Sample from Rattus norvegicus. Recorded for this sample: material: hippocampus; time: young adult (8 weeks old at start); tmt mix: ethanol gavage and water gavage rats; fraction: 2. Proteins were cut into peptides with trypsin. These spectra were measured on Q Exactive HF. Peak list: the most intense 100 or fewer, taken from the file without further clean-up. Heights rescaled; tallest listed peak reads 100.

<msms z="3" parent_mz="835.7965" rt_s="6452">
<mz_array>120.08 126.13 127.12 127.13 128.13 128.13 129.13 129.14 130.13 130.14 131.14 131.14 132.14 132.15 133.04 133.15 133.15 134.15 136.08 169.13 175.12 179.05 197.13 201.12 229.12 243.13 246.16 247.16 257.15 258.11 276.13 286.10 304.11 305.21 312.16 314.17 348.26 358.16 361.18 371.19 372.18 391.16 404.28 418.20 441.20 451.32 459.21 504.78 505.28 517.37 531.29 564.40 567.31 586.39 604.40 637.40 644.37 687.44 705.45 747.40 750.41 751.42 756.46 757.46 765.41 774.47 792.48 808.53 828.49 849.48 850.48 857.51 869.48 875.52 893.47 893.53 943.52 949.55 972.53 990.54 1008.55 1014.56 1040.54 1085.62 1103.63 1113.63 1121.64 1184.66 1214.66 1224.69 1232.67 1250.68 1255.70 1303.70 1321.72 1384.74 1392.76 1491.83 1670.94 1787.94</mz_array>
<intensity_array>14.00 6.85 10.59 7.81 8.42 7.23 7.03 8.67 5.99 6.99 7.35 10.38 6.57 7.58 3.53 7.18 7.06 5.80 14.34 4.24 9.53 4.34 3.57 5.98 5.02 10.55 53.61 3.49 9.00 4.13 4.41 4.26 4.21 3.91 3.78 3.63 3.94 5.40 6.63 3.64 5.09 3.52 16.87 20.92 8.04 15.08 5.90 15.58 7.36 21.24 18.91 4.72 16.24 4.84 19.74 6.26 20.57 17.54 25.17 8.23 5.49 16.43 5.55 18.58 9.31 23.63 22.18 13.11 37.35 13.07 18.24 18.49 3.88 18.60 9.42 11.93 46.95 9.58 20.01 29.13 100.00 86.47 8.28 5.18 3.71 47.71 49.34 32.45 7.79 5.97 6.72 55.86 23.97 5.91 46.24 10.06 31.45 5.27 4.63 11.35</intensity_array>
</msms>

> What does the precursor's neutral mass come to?
From (m/z − 1.00728) × 3 we get 2504.368 Da.

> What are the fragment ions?
  175.12 y1 +R
  246.16 y2 +A
  361.18 y3 +D
  418.20 y4 +G
  531.29 y5 +L
  644.37 y6 +L
  757.46 y7 +L
  828.49 y8 +A
  943.52 y9 +D
  1014.56 y10 +A
  1113.63 y11 +V
  1184.66 y12 +A
  1255.70 y13 +A
  1384.74 y14 +E
  404.28 b1 +[TMTpro]-V
  517.37 b2 +L
  604.40 b3 +S
  705.45 b4 +T
  792.48 b5 +S
  893.53 b6 +T
  1008.55 b7 +D
  1121.64 b8 +L
  1250.68 b9 +E
  1321.72 b10 +A
  1392.76 b11 +A
  1491.83 b12 +V
  586.39 b3-H2O
  687.44 b4-H2O
  774.47 b5-H2O
  875.52 b6-H2O
  990.54 b7-H2O
  1103.63 b8-H2O
  1232.67 b9-H2O
  1303.70 b10-H2O
  201.12 int LS
  229.12 int DL
  243.13 int LE
  258.11 int ADA
  286.10 int STD-H2O
  304.11 int STD
  314.17 int LEA
  358.16 int DLE
  371.19 int EAAV
  459.21 int TDLE
  305.21 whole tag
  126.13 tag reporter
  127.12 tag reporter
  127.13 tag reporter
  128.13 tag reporter
  128.13 tag reporter
  129.13 tag reporter
  129.14 tag reporter
  130.13 tag reporter
  130.14 tag reporter
  131.14 tag reporter
  131.14 tag reporter
  132.14 tag reporter
  132.15 tag reporter
  133.15 tag reporter
  133.15 tag reporter
  134.15 tag reporter
  247.16 y2 isotope

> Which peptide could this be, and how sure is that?
[TMTpro]-VLSTSTDLEAAVADALLLGDAR
P(correct): 99%

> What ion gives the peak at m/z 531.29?
The annotation at m/z 531.29 is y5, which stands for the last 5 residues (LGDAR), charge 1+.

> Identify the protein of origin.
Cytoplasmic linker associated protein 1 (Clasp1, F1LNQ9), residues 802 to 823.

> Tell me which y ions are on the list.
y1, y2, y3, y4, y5, y6, y7, y8, y9, y10, y11, y12, y13 and y14.

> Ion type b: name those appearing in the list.
b1, b2, b3, b4, b5, b6, b7, b8, b9, b10, b11 and b12.